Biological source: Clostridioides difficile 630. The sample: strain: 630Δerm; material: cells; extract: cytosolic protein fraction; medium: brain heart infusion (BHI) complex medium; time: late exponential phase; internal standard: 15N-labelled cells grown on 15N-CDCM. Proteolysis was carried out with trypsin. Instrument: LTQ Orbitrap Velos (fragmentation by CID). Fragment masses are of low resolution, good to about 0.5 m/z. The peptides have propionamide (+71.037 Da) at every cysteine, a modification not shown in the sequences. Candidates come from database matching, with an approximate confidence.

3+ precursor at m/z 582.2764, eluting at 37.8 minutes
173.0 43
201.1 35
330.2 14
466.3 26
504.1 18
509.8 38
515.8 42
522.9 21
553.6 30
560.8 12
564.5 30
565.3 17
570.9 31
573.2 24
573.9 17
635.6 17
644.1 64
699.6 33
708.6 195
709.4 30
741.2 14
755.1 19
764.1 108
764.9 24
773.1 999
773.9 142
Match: SLEEQNLNDHM(ox)TGIK
Confidence: strong
Next best: none close
Formula: C71H117N21O28S; Calculated mass: 1743.8098 Da; Mass error: -1.4 ppm; Cleavages seen: 5 of 14; Source protein: Isoleucine--tRNA ligase (ileS, Q182V2); Residues: 1017-1031; Observed mass: 1743.807 Da
Peaks accounted for:
| m/z | ion |
|---|---|
| 466.3 | y(8)^2+ |
| 644.1 | y(11)^2+ |
| 708.6 | y(12)^2+ |
| 773.1 | y(13)^2+ |
| 515.8 | y(13)^3+ |
| 553.6 | y(14)^3+ |
| 201.1 | b(2) |
| 330.2 | b(3) |
| 570.9 | y(10)-H2O^2+ |
| 764.1 | y(13)-H2O^2+ |
| 173.0 | a(2) |